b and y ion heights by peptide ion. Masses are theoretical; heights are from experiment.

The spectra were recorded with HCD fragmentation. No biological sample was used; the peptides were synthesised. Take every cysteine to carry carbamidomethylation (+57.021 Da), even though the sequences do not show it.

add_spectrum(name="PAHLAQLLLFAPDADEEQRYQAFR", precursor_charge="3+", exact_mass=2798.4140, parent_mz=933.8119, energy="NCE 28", Mz=[175.119, 306.156, 419.240, 490.277, 613.799, 618.336, 706.831, 731.420, 812.871, 844.504, 848.390, 916.465, 921.924, 978.466, 1035.008, 1091.550, 1155.579, 1191.098, 1247.640], I=[289, 421, 224, 312, 250, 255, 313, 318, 294, 171, 512, 234, 582, 571, 831, 461, 585, 999, 545], ann=["y1+", "b3+", "b4+", "b5+", "y9++", "b6+", "y11++", "b7+", "y13++", "b8+", "y14++", "b17++", "y15++", "y16++", "y17++", "y18++", "y19++", "y20++", "y21++"])

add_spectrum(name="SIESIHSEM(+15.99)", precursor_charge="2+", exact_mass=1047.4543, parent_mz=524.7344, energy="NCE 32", Mz=[166.053, 201.123, 295.096, 330.166, 382.128, 417.198, 519.187, 632.271, 667.341, 719.303, 754.373, 848.345, 883.416], I=[410, 533, 28, 57, 68, 23, 535, 112, 30, 385, 23, 999, 22], ann=["y1+", "b2+", "y2+", "b3+", "y3+", "b4+", "y4+", "y5+", "b6+", "y6+", "b7+", "y7+", "b8+"])

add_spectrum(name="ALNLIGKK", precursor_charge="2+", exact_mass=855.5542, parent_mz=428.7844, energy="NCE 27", Mz=[147.113, 185.128, 275.208, 279.702, 299.171, 332.229, 336.724, 393.266, 412.255, 445.313, 525.340, 558.397, 582.361, 672.440, 710.456, 785.524], I=[77, 311, 31, 3, 240, 242, 161, 252, 123, 329, 21, 233, 5, 999, 4, 45], ann=["y1+", "b2+", "y2+", "y5++", "b3+", "y3+", "y6++", "y7++", "b4+", "y4+", "b5+", "y5+", "b6+", "y6+", "b7+", "y7+"])

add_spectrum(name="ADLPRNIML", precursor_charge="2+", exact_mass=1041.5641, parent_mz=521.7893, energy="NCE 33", Mz=[132.102, 187.071, 263.142, 300.155, 334.180, 372.215, 390.722, 456.242, 553.309, 646.370, 667.352, 743.423, 780.436, 856.507, 911.477, 971.534], I=[301, 143, 211, 57, 69, 12, 68, 7, 37, 51, 643, 999, 982, 146, 340, 35], ann=["y1+", "b2+", "y2+", "b3+", "b6++", "y6++", "b7++", "b8++", "b5+", "y5+", "b6+", "y6+", "b7+", "y7+", "b8+", "y8+"])

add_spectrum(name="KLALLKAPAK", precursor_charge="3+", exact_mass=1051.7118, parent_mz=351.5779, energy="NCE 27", Mz=[147.113, 158.105, 193.624, 218.150, 242.186, 257.671, 313.223, 314.213, 315.203, 369.765, 370.755, 386.240, 406.274, 418.292, 426.307, 453.810, 462.816, 514.335, 539.392, 627.419, 667.487, 738.524, 740.503, 811.540], I=[489, 149, 96, 206, 105, 124, 74, 91, 992, 103, 189, 999, 426, 78, 363, 119, 664, 571, 268, 319, 44, 80, 212, 69], ann=["y1+", "y3++", "y4++", "y2+", "b2+", "y5++", "b3+", "y6++", "y3+", "b7++", "y7++", "y4+", "y8++", "b8++", "b4+", "b9++", "y9++", "y5+", "b5+", "y6+", "b6+", "b7+", "y7+", "y8+"])

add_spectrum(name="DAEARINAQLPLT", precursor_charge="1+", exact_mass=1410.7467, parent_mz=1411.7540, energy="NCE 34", Mz=[187.071, 233.150, 316.114, 330.202, 387.151, 443.286, 543.252, 571.345, 656.336, 770.379, 841.416, 969.475, 1025.610, 1082.559, 1096.647, 1179.612, 1225.690, 1292.696, 1296.727], I=[56, 9, 187, 215, 128, 93, 259, 12, 78, 129, 143, 176, 49, 234, 999, 13, 24, 158, 944], ann=["b2+", "y2+", "b3+", "y3+", "b4+", "y4+", "b5+", "y5+", "b6+", "b7+", "b8+", "b9+", "y9+", "b10+", "y10+", "b11+", "y11+", "b12+", "y12+"])

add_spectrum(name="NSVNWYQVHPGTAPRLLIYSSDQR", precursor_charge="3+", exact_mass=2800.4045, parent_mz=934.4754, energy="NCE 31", Mz=[175.119, 202.082, 301.151, 303.178, 415.194, 592.269, 601.273, 674.373, 709.891, 760.415, 764.336, 788.926, 837.452, 868.416, 892.395, 905.982, 955.516, 991.463, 1019.545, 1101.077, 1128.522, 1194.116, 1250.124, 1251.138, 1300.672], I=[86, 189, 167, 999, 163, 32, 116, 63, 42, 17, 37, 61, 848, 32, 42, 602, 293, 24, 365, 509, 87, 200, 51, 316, 28], ann=["y1+", "b2+", "b3+", "y2+", "b4+", "y5+", "b5+", "y11++", "y12++", "y13++", "b6+", "y14++", "y15++", "y7+", "b7+", "y16++", "y17++", "b8+", "y18++", "y19++", "b9+", "y20++", "b22++", "y21++", "y22++"])

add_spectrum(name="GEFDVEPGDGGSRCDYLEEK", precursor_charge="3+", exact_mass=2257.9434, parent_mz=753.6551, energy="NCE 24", Mz=[147.113, 187.071, 276.155, 334.140, 405.198, 449.167, 518.282, 548.235, 600.272, 628.782, 657.293, 677.278, 681.345, 714.807, 743.317, 774.330, 791.844, 831.352, 856.365, 905.899, 946.379, 963.413, 1036.947, 1256.558, 1313.579, 1582.680], I=[10, 171, 32, 52, 9, 100, 5, 98, 2, 2, 60, 65, 24, 7, 30, 4, 999, 2, 570, 290, 2, 314, 294, 2, 6, 2], ann=["y1+", "b2+", "y2+", "b3+", "y3+", "b4+", "y4+", "b5+", "y9++", "y10++", "y11++", "b6+", "y5+", "y12++", "y13++", "b7+", "y14++", "b8+", "y15++", "y16++", "b9+", "y17++", "y18++", "y10+", "y11+", "y14+"])

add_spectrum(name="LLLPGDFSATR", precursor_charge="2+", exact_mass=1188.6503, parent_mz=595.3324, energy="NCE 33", Mz=[175.119, 227.175, 340.259, 347.204, 348.669, 425.706, 434.236, 482.248, 581.304, 696.331, 753.353, 756.429, 843.461, 850.405, 963.489], I=[139, 754, 37, 16, 128, 657, 36, 132, 141, 308, 170, 32, 29, 999, 121], ann=["y1+", "b2+", "b3+", "y3+", "y6++", "y8++", "y4+", "y9++", "y5+", "y6+", "y7+", "b7+", "b8+", "y8+", "y9+"])

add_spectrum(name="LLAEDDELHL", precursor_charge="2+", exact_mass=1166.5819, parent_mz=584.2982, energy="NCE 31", Mz=[132.102, 227.175, 269.161, 298.213, 382.245, 511.287, 527.756, 626.314, 741.341, 870.384, 941.421, 1036.495, 1054.505], I=[11, 439, 549, 57, 119, 55, 17, 81, 226, 254, 999, 24, 138], ann=["y1+", "b2+", "y2+", "b3+", "y3+", "y4+", "y9++", "y5+", "y6+", "y7+", "y8+", "b9+", "y9+"])

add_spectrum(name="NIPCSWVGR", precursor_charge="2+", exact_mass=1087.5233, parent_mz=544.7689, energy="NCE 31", Mz=[175.119, 228.134, 232.140, 431.205, 487.747, 517.288, 604.320, 764.351, 861.404, 974.488], I=[176, 94, 21, 731, 223, 26, 161, 134, 999, 98], ann=["y1+", "b2+", "y2+", "y7++", "y8++", "y4+", "y5+", "y6+", "y7+", "y8+"])

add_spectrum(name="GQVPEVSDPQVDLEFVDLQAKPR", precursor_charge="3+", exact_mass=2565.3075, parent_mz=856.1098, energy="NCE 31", Mz=[175.119, 186.087, 272.172, 285.156, 356.727, 400.267, 471.304, 537.309, 599.362, 712.446, 827.473, 877.975, 926.542, 935.489, 979.005, 1028.539, 1073.610, 1093.060, 1141.587, 1202.653, 1315.737, 1430.764, 1529.832, 1754.944], I=[133, 999, 174, 166, 35, 43, 46, 37, 68, 105, 135, 535, 82, 76, 215, 144, 124, 58, 379, 87, 62, 124, 42, 83], ann=["y1+", "b2+", "y2+", "b3+", "y6++", "y3+", "y4+", "y9++", "y5+", "y6+", "y7+", "y15++", "y8+", "y16++", "y17++", "y18++", "y9+", "y19++", "y20++", "y10+", "y11+", "y12+", "y13+", "y15+"])